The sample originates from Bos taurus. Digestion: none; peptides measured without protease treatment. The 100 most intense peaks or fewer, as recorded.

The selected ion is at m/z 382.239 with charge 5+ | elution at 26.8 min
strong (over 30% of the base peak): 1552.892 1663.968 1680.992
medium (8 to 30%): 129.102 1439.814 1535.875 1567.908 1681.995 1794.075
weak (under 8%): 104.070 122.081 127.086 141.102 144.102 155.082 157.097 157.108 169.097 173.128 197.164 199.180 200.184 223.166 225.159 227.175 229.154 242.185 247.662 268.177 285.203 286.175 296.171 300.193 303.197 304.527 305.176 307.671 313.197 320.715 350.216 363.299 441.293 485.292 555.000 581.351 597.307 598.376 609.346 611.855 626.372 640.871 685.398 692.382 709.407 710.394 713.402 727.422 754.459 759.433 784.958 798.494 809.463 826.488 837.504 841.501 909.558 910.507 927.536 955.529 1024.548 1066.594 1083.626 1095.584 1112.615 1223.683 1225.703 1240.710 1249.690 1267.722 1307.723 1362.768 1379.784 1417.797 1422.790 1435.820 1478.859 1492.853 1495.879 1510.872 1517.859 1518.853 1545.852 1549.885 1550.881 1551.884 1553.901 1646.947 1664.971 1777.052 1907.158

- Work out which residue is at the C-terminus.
  Leucine or isoleucine, L/I.

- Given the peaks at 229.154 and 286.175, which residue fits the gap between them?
  gap=57.021; residue=glycine (G); residue mass=57.021

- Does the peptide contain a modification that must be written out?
  No, none.

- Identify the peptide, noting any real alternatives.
  IIKGVRKANTVERRGPL
Match probability: 99%

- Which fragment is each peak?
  [(1680.992, "y15"), (1552.892, "y14"), (1663.968, "y15-NH3"), (1535.875, "y14-NH3"), (1681.995, "y15+i"), (1794.075, "y16"), (129.102, "internal GV-CO"), (1553.901, "y14+i"), (1664.971, "y15-NH3+i"), (598.376, "y5"), (710.394, "y6-NH3"), (1240.710, "y11"), (1907.158, "p"), (199.180, "a2"), (1495.879, "y13"), (1379.784, "y12-NH3"), (927.536, "y8"), (1112.615, "y10"), (826.488, "y7"), (727.422, "y6"), (1777.052, "y16-NH3"), (229.154, "y2"), (809.463, "y7-NH3"), (581.351, "y5-NH3"), (1478.859, "y13-NH3"), (1223.683, "y11-NH3"), (441.293, "internal KGVR"), (709.407, "y6-H2O"), (910.507, "y8-NH3"), (227.175, "b2"), (313.197, "internal GVR"), (157.097, "internal GV"), (242.185, "internal IK"), (127.086, "internal GP-CO"), (155.082, "internal GP"), (286.175, "y3"), (611.855, "y11-H2O(2+)"), (1095.584, "y10-NH3"), (200.184, "a2+i"), (1024.548, "y9-NH3"), (285.203, "internal RK")]

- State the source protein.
  Major histocompatibility complex, class II, DR alpha (BOLA-DRA, F6QPB9), residues 255 to 271; the same sequence is also encoded elsewhere (other genes: 1).

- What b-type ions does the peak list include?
  b2.

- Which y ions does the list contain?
  y2, y3, y5, y6, y7, y8, y10, y11, y13, y14, y15 and y16.

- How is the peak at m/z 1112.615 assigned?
  The peak at m/z 1112.615 comes from y10, that is, the last 10 residues (ANTVERRGPL), charge 1+.